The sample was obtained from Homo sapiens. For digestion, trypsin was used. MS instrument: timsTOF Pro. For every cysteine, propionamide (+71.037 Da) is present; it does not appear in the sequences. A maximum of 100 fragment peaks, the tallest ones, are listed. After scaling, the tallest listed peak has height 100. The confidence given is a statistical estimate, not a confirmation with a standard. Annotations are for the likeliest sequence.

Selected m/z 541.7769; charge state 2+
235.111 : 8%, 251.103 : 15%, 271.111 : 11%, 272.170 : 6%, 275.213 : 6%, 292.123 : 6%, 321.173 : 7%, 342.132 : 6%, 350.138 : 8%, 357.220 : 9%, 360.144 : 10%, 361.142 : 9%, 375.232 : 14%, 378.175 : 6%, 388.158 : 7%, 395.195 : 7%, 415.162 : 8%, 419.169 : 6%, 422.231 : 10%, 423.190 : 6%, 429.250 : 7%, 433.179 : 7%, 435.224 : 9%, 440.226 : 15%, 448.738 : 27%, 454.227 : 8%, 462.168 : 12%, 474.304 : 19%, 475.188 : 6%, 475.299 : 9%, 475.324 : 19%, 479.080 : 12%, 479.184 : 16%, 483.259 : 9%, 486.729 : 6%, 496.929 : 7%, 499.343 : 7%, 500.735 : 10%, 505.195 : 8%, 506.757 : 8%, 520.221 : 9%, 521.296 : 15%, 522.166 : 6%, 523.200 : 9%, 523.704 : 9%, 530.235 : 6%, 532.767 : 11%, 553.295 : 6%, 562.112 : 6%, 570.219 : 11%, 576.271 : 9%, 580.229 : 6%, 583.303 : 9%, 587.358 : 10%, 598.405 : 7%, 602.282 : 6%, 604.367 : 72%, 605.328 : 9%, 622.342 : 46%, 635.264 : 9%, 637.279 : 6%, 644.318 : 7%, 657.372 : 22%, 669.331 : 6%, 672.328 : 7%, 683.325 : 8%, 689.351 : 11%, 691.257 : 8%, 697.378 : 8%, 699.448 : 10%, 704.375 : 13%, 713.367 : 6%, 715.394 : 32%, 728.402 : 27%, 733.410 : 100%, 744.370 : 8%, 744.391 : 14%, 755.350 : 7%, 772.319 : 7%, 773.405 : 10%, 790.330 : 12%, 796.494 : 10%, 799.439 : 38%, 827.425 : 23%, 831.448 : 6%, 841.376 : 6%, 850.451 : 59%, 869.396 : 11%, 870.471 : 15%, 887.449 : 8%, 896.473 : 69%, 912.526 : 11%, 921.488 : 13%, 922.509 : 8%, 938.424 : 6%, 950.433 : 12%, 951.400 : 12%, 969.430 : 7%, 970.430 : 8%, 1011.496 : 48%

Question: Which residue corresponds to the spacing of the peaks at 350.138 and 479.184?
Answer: gap=129.046; residue=glutamate (E); residue mass=129.043

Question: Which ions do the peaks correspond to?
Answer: y2 275.213, internal EET-H2O 342.132, b3 350.138, internal EET 360.144, y7-NH3++ 440.226, y7++ 448.738, y4 475.324, b4 479.184, precursor-H2O++ 532.767, y5 604.367, b6-H2O 691.257, y6-H2O 715.394, y6 733.410, b7-H2O 790.330, y7 896.473, y8 1011.496

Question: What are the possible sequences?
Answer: ADYEETVKK
Assignment confidence: confident

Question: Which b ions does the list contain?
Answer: b3 and b4.

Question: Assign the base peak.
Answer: The annotation at m/z 733.410 is y6, which stands for the last 6 residues (EETVKK), charge 1+.